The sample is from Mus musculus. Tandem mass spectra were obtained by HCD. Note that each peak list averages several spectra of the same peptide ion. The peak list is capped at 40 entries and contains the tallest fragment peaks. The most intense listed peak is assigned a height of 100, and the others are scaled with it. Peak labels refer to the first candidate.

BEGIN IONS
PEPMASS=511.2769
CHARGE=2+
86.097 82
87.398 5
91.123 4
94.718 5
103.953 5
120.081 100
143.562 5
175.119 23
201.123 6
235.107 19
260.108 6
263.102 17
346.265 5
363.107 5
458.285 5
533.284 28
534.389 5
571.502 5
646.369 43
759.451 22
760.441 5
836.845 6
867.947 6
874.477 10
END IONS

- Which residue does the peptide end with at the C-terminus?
  R, that is, arginine.

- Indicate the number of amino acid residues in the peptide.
  8 amino acid residues.

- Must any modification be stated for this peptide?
  No, nothing to report.

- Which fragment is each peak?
  86.097 [L/I immonium], 120.081 [F immonium], 175.119 [y1], 235.107 [a2], 263.102 [b2], 533.284 [y4], 646.369 [y5], 759.451 [y6], 874.477 [y7]

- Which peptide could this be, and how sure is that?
  FDILNFPR, confident

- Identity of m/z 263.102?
  Peak m/z 263.102 -> b2: the first 2 residues (FD), charge 1+.

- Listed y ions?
  y1, y4, y5, y6 and y7.